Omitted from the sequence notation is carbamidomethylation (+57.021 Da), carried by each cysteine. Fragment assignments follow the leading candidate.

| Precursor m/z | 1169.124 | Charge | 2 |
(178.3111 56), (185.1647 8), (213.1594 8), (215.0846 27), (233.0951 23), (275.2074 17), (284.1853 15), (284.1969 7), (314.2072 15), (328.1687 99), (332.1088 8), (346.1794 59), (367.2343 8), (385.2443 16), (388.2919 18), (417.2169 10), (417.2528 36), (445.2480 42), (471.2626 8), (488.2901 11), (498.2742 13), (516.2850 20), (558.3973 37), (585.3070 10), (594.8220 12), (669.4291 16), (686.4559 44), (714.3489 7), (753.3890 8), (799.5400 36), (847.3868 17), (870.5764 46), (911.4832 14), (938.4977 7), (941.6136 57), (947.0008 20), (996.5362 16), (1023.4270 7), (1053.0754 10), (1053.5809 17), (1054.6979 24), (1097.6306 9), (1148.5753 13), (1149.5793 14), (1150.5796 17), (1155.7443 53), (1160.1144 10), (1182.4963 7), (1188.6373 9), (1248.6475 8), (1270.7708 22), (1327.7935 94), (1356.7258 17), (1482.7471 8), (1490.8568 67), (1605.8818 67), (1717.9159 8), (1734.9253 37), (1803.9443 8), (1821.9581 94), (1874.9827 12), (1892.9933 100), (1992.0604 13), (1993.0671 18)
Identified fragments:
  275.2074 y2 +KK
  388.2919 y3 +L
  558.3973 y5 +GL
  686.4559 y6 +Q
  799.5400 y7 +I
  870.5764 y8 +A
  941.6136 y9 +A
  1054.6979 y10 +L
  1155.7443 y11 +T
  1270.7708 y12 +D
  1327.7935 y13 +G
  1490.8568 y14 +Y
  1605.8818 y15 +D
  1734.9253 y16 +E
  1821.9581 y17 +S
  911.4832 y17(2+)
  1892.9933 y18 +A
  947.0008 y18(2+)
  1992.0604 y19 +V
  996.5362 y19(2+)
  1053.0754 y20(2+) +L
  233.0951 b2 +MT
  346.1794 b3 +L
  445.2480 b4 +V
  516.2850 b5 +A
  847.3868 b8 +SED
  1182.4963 b11 +YGD
  669.4291 y6-NH3
  1803.9443 y17-H2O
  1874.9827 y18-H2O
  215.0846 b2-H2O
  328.1687 b3-H2O
  498.2742 b5-H2O
  585.3070 b6-H2O
  714.3489 b7-H2O
  417.2528 a4
  488.2901 a5
  1160.1144 precursor-H2O(2+)
  185.1647 int LV-CO
  213.1594 int LV
  284.1969 int LVA
  314.2072 int TLV
  332.1088 int SED
  385.2443 int TLVA
  1053.5809 y20(2+) isotope
  1993.0671 y19 isotope
Peptide matches:
* MTLVASEDYGDTLAAIQGLLKK [99%]
Mods: none | Formula: C103H173N25O34S | Theoretical neutral mass: 2336.2297 Da | Matched intensity: 86% | Bonds covered: 18 of 21 | Protein's organism: Homo sapiens | Measured neutral mass: 2336.233 Da

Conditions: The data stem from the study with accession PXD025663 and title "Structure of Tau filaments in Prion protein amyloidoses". Source species: Homo sapiens. Experimental condition: material: frontal cortex; clinical group: Alzheimer disease; extract: sarkosyl-insoluble Tau fraction. The digesting enzyme was trypsin. Instrument and fragmentation method: Orbitrap Fusion Lumos, HCD.